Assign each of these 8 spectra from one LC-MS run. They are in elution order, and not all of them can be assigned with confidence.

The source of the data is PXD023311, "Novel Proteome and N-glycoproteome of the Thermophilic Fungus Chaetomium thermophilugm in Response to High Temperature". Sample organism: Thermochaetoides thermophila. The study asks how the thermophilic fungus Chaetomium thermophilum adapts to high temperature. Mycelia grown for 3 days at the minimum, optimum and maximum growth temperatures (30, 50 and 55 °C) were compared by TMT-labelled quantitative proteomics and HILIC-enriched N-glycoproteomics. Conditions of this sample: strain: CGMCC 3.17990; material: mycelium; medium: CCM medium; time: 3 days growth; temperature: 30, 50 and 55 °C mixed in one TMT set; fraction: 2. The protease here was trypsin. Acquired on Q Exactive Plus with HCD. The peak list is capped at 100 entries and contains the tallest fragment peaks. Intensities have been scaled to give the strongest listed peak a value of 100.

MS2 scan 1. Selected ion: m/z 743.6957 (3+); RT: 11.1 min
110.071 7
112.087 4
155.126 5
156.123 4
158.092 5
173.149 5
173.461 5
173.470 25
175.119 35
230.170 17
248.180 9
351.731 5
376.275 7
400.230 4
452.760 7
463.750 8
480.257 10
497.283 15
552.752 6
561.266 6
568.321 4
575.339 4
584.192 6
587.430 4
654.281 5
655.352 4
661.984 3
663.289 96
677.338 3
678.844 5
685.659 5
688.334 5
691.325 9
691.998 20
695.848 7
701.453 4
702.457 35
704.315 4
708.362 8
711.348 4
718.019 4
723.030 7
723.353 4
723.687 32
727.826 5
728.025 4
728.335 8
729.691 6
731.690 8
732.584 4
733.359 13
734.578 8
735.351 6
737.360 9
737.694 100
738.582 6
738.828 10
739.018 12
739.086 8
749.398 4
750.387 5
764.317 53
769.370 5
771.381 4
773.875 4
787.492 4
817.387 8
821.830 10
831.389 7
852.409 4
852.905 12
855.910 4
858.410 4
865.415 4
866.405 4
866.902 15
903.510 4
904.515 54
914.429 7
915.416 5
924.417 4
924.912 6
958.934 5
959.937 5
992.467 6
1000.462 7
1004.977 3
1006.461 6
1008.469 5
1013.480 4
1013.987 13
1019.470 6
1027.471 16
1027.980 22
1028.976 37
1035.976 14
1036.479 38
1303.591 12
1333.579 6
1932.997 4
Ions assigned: 112.09: imm(R-NH3), 158.09: y1-NH3, 175.12: y1, 230.17: intact tag, 351.73: b2 2+, 400.23: y4, 463.75: b4 2+, 480.26: y5-NH3, 497.28: y5, 568.32: y6, 587.43: b1, 655.35: y7, 702.46: b2, 735.35: b11-H2O 2+, 737.69: p-H2O 3+, 764.32: y17 2+, 821.83: y18 2+, 831.39: b13 2+, 866.90: b14 2+, 914.43: y10, 992.47: b17 2+, 1019.47: b18-NH3 2+, 1027.98: b18 2+, 1303.59: y15
Putative IDs:
* (+229.16)-K(+229.16)DSDGASSSGDSSAPPGAR plus a sodium ion in place of a proton (+21.982 Da), site not determined (high)
From protein: Putative phosphatidylinositol transporter protein (CTHT_0017550, G0S2K5)
Species: Chaetomium thermophilum

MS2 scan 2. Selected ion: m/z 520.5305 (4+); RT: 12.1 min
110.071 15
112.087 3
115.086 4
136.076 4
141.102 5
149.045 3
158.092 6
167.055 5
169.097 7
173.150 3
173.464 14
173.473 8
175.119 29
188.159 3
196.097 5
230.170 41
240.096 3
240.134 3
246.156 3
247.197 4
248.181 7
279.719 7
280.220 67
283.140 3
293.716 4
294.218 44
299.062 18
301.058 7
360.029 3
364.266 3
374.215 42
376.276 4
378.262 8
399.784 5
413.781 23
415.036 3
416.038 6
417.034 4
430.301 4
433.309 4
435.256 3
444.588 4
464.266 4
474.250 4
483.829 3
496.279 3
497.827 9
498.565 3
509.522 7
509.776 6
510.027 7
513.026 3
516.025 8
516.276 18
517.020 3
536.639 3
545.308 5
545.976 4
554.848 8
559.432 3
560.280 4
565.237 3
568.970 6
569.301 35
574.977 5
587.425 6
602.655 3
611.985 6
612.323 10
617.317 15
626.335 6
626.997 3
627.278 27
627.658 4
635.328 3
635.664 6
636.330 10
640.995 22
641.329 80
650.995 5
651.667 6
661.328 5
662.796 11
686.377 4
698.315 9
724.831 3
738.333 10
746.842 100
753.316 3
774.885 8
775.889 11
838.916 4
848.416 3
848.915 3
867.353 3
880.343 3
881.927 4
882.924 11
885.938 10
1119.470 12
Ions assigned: no ion series assigned
Putative IDs: unidentified

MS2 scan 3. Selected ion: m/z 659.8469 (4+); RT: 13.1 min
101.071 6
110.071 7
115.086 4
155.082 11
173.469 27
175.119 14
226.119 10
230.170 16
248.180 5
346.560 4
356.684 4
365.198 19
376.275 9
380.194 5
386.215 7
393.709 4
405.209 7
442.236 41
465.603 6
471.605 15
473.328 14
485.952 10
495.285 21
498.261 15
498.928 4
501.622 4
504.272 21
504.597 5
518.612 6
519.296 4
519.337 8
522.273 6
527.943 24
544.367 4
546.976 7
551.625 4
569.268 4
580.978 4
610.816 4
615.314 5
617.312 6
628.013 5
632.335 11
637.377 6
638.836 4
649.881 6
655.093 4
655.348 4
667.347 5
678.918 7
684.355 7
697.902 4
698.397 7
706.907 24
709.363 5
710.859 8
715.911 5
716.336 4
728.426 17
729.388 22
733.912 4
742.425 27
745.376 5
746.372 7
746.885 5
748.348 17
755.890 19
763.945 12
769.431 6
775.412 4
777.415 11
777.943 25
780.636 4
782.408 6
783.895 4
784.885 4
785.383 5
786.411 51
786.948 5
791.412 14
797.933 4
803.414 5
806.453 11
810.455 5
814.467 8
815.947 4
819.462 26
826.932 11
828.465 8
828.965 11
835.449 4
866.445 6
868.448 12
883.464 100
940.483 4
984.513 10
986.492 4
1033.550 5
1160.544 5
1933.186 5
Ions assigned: 101.07: imm(Q), 155.08: int. PG, 175.12: y1, 226.12: int. PQ, 230.17: intact tag, 356.68: y6-NH3 2+, 365.20: y6 2+, 380.19: int. PGPQ, 393.71: y7 2+, 405.21: y3, 442.24: y8 2+, 519.34: b6-H3PO4 2+, 527.94: b11 3+, 551.63: b12 3+, 615.31: y5-NH3, 632.34: y5, 649.88: b9-H3PO4 2+, 706.91: b10-H3PO4 2+, 729.39: y6, 742.43: b11-H3PO4 2+, 746.89: b10-H2O 2+, 755.89: b10 2+, 777.94: b12-H3PO4 2+, 782.41: b11-H2O 2+, 786.41: y7, 791.41: b11 2+, 826.93: b12 2+, 828.47: b13-H3PO4 2+, 828.97: b13-H3PO4 2+ iso1, 866.45: y8-NH3, 868.45: b13-H2O 2+, 883.46: y8, 984.51: y9
Putative IDs:
* (+229.16)-AK(+229.16)RPGS(+79.97)SSSNAATPGPQVTER (moderate)
* (+229.16)-AK(+229.16)RPGSS(+79.97)SSNAATPGPQVTER (very low)
* (+229.16)-AK(+229.16)RPGSSS(+79.97)SNAATPGPQVTER (very low)
From protein: Uncharacterized protein (CTHT_0017100, G0S2G0)
Species: Chaetomium thermophilum

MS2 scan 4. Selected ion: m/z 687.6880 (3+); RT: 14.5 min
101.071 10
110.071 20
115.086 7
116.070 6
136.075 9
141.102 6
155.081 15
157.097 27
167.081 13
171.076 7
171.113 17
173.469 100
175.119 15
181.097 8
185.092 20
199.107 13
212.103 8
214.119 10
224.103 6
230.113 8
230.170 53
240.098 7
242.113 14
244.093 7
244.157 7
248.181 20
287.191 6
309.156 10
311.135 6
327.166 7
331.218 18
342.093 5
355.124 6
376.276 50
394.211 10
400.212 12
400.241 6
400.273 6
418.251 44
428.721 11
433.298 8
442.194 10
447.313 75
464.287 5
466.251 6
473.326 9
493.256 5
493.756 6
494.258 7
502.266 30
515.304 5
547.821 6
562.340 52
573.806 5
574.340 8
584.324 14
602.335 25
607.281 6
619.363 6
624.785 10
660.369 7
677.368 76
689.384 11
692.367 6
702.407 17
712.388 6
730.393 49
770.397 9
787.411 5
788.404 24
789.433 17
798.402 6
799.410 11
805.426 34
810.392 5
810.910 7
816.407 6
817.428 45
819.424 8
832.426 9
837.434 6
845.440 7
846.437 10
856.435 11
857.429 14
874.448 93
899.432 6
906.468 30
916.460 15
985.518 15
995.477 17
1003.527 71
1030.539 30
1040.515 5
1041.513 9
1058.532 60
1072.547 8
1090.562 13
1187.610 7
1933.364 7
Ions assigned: 101.07: imm(Q), 155.08: int. GP, 157.10: int. SP-CO, 167.08: int. SP-H2O, 171.11: int. PT-CO, 181.10: int. PT-H2O, 185.09: int. SP, 199.11: int. PT, 212.10: int. TQ-H2O, 224.10: int. SGP-H2O, 230.11: int. TQ, 230.17: intact tag, 242.11: int. SGP, 244.09: int. QD, 309.16: int. PTQ-H2O, 327.17: int. PTQ, 331.22: b1, 376.28: y1, 394.21: y5-H2O 2+, 400.24: b2-H2O, 418.25: b2, 442.19: int. PTQD, 447.31: y2, 493.76: y7-NH3 2+, 494.26: y7-NH3 2+ iso1, 502.27: y7 2+, 515.30: b3, 562.34: y3, 574.34: a4, 584.32: b4-H2O, 602.34: b4, 677.37: y4, 712.39: b5-H2O, 730.39: b5, 787.41: y5-H2O, 788.40: y5-NH3, 789.43: a6, 799.41: b6-H2O, 805.43: y5, 817.43: b6, 856.44: b7-H2O, 874.45: b7, 906.47: y6, 985.52: y7-H2O, 1003.53: y7, 1030.54: a9, 1040.52: b9-H2O, 1041.51: b9-NH3, 1058.53: b9, 1072.55: y8-H2O, 1090.56: y8, 1187.61: y9
Putative IDs:
* (+229.16)-TSPSQSGPSPTQDDAK(+229.16) (very high)
Error: -0.3 ppm
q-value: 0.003
From protein: Uncharacterized protein (CTHT_0054750, G0SBT8)
Species: Chaetomium thermophilum

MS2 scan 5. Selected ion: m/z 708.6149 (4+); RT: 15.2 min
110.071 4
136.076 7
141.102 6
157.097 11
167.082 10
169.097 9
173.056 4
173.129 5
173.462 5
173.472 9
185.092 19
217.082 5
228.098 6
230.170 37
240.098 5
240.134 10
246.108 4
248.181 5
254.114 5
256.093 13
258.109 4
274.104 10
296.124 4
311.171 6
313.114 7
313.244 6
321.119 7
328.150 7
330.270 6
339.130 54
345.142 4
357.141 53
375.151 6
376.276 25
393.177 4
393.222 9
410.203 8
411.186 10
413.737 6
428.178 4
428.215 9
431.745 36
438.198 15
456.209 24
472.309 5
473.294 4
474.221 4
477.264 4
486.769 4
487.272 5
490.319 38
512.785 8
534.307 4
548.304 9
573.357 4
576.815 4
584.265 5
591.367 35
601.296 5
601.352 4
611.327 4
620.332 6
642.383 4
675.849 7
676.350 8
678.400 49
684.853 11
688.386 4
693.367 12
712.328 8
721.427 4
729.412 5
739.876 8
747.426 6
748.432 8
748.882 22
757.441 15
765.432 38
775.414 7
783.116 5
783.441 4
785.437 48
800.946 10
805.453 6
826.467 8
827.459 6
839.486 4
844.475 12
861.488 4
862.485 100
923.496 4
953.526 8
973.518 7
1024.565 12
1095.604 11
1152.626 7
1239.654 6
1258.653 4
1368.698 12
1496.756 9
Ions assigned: 141.10: int. PA-CO, 157.10: int. PS-CO, 167.08: int. PS-H2O, 169.10: int. PA, 173.06: b2, 185.09: int. PS, 217.08: int. SE, 230.17: intact tag, 240.10: int. EQ-H2O, 240.13: int. PAA, 246.11: a3, 256.09: b3-H2O, 258.11: int. EQ, 274.10: b3, 311.17: int. PAAA, 345.14: int. SEQ, 357.14: b4-H2O, 375.15: b4, 376.28: y1, 428.18: int. PSEN, 431.75: y6 2+, 456.21: b5-H2O, 472.31: y2-H2O, 473.29: y2-NH3, 474.22: b5, 486.77: y7-H2O 2+, 487.27: y7-H2O 2+ iso1, 490.32: y2, 573.36: y3-H2O, 591.37: y3, 601.35: int. ENK(+229.16), 678.40: y4, 688.39: int. SENK(+229.16), 747.43: y5-H2O, 765.43: y5, 785.44: int. PSENK(+229.16), 844.48: y6-H2O, 862.49: y6, 973.52: y7-NH3, 1258.65: b10
Putative IDs:
* DGTTVPSENK(+229.16)PAAAGSEQPSSTNK(+229.16) (high)
Error: -1.6 ppm
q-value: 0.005
From protein: Alpha-1,2-mannosyltransferase-like protein (CTHT_0037130, G0S7Q1)
Species: Chaetomium thermophilum

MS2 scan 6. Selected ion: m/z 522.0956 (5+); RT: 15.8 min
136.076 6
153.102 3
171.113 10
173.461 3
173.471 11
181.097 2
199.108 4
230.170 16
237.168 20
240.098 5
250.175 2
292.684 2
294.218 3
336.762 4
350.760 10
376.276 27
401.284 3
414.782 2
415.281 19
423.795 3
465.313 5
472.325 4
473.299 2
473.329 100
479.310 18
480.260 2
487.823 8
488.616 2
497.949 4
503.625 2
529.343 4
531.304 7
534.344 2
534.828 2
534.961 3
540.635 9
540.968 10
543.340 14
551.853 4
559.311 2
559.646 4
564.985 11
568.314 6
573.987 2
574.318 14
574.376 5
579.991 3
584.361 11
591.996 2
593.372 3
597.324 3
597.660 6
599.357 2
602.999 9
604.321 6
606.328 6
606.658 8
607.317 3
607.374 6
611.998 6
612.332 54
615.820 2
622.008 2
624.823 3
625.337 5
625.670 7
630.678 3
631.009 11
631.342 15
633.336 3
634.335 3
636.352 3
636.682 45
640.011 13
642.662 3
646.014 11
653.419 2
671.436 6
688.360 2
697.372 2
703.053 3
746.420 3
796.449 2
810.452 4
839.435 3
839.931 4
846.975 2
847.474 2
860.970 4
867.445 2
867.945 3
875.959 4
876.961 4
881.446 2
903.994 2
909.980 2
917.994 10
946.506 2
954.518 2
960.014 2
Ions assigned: no ion series assigned
Putative IDs: no reliable match

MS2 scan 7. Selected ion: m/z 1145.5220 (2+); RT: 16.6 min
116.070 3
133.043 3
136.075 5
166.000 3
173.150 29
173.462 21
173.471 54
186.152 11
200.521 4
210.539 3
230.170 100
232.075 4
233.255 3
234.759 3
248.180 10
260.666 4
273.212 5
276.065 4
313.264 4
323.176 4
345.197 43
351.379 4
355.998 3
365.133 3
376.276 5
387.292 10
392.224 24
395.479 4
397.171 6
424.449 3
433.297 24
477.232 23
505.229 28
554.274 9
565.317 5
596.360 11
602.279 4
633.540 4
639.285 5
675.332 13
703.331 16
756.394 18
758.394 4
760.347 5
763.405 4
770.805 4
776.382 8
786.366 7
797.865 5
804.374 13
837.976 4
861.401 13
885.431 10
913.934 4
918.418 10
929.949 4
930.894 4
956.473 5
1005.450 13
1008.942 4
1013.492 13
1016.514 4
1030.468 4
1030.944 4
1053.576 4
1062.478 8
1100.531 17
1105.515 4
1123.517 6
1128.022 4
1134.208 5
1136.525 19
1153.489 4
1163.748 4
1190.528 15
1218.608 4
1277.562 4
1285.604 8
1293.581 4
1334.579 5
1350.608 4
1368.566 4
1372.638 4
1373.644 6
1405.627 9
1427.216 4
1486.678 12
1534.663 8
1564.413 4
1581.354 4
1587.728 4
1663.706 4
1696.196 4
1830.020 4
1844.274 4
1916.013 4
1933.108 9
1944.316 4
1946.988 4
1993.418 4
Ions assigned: no ion series assigned
Putative IDs: no peptide assigned

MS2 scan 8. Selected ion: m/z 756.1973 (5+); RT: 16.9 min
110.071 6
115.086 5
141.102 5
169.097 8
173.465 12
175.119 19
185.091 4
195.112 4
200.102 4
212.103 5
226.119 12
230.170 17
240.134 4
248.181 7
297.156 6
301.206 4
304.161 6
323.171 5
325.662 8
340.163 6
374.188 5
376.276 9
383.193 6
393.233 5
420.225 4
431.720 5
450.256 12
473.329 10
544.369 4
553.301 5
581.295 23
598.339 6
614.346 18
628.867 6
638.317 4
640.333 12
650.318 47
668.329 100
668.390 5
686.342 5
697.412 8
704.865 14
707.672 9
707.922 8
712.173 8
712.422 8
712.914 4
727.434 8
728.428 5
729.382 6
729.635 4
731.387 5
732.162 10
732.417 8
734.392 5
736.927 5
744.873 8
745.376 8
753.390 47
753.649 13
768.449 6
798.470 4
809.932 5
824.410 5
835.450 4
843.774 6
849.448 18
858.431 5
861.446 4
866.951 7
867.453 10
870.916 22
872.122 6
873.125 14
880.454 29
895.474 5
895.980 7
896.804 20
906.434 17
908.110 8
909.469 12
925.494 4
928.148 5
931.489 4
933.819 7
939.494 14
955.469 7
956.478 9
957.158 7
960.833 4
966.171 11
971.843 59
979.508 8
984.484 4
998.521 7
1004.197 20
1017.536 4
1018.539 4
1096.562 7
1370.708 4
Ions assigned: 110.07: imm(H), 141.10: int. AP-CO, 169.10: int. AP, 175.12: y1, 185.09: int. SP, 195.11: int. PP, 200.10: int. QA, 226.12: int. PQ, 230.17: intact tag, 240.13: int. AAP, 297.16: int. PQA, 304.16: y2, 323.17: int. PPQ, 340.16: int. PQN, 383.19: int. PPTS, 393.23: b1, 420.23: int. PPPQ, 450.26: b2, 553.30: a3, 581.30: b3, 640.33: a4, 650.32: b4-H2O, 668.33: b4, 686.34: y6, 704.87: y13 2+, 744.87: y14-NH3 2+, 745.38: y14-NH3 2+ iso1, 753.39: y14 2+, 809.93: y15 2+, 849.45: y23 3+, 866.95: y16 2+, 867.45: y16 2+ iso1, 873.13: y24 3+, 880.45: y8, 896.80: y25 3+, 909.47: b15 2+, 939.49: y26 3+, 971.84: y27 3+, 979.51: y18 2+, 1004.20: y28 3+, 1018.54: y9-H2O, 1096.56: y20 2+
Putative IDs:
* (+229.16)-YGMSPPPQAAPTRPHPQNLPPTSSRPPPSPTER selected as M+2 (very high)
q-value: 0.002
From protein: Putative calcium ion binding protein (CTHT_0009800, G0S0F1)
Species: Chaetomium thermophilum